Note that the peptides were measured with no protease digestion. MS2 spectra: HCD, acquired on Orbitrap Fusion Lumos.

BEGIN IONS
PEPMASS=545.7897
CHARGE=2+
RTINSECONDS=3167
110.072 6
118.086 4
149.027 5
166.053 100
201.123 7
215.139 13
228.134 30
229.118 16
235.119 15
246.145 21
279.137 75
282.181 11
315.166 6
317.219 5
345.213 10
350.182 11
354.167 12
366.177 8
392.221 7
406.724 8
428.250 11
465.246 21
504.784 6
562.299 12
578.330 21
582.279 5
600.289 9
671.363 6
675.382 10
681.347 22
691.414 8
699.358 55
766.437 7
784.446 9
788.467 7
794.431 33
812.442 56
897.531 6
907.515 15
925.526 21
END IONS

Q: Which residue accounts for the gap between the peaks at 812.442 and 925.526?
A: The observed gap, 113.084, agrees with the residue mass of leucine or isoleucine (L/I), 113.084.

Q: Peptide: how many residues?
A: 9 residues in total.

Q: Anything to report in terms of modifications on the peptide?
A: Yes, oxidation on M9.

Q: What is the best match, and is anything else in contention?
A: HPHDLVILM[Oxidation] (prob. 0.99)

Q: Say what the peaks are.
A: 166.05: y1, 279.14: y2, 392.22: y3, 235.12: b2, 600.29: b5, 699.36: b6, 350.18: b6²⁺, 812.44: b7, 406.72: b7²⁺, 925.53: b8, 215.14: y2-CH4SO, 354.17: b3-H2O, 582.28: b5-H2O, 681.35: b6-H2O, 794.43: b7-H2O, 907.52: b8-H2O, 671.36: a6, 784.45: a7, 897.53: a8, 201.12: int. DL-CO, 229.12: int. DL, 366.18: int. HDL, 465.25: int. HDLV, 562.30: int. PHDLV, 675.38: int. PHDLVI, 110.07: immonium H

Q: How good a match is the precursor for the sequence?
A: The m/z calculates to 545.7893, so the error is +0.7 ppm.

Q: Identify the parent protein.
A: Tetratricopeptide repeat protein 17 (TTC17, Q96AE7), residues 62 to 70.

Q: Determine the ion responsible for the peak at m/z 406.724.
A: Identity of m/z 406.724: b7²⁺ - the first 7 residues (HPHDLVI), charge 2+.